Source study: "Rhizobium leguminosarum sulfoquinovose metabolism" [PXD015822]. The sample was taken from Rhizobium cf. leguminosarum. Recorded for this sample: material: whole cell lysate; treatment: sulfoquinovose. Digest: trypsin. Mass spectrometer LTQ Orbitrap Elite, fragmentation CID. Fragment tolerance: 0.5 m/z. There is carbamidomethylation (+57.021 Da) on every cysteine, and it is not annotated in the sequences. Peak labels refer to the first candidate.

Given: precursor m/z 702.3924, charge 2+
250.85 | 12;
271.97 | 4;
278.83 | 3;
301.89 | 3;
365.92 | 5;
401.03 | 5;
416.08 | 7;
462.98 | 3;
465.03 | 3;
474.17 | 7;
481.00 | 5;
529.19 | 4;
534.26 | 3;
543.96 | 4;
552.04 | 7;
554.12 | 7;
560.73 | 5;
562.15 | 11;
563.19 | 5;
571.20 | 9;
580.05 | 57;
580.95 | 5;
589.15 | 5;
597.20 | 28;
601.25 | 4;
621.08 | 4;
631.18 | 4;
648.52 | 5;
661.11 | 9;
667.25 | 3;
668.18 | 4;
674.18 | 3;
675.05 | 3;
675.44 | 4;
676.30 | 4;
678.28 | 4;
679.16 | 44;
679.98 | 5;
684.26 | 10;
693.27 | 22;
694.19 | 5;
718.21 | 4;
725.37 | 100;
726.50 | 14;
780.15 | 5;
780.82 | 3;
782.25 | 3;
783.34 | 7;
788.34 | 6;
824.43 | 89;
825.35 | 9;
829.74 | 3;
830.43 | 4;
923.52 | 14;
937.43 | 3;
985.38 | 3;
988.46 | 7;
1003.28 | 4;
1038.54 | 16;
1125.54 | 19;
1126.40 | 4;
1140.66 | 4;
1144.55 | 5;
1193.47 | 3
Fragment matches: 416.08 = y_4+ | 529.19 = y_5+ | 725.37 = y_7+ | 824.43 = y_8+ | 923.52 = y_9+ | 1038.54 = y_10+ | 1125.54 = y_11+ | 365.92 = b_3+ | 481.00 = b_4+ | 580.05 = b_5+ | 679.16 = b_6+ | 988.46 = b_9+ | 1144.55 = b_11+ | 462.98 = b_4-H2O+ | 562.15 = b_5-H2O+ | 661.11 = b_6-H2O+ | 250.85 = a_2+ | 552.04 = a_5+ | 693.27 = p-H2O++ | 580.95 = b_5+ 13C | 679.98 = b_6+ 13C | 726.50 = y_7+ 13C | 825.35 = y_8+ 13C
Interpretation: DYSDVVPVIGVLK
Assignment confidence: high, 99%
Elemental formula: C65H106N14O20
Calculated monoisotopic mass: 1402.7708 Da
Explained intensity: 70%
Cleavages seen: 8 of 12
Precursor neutral mass: 1402.770 Da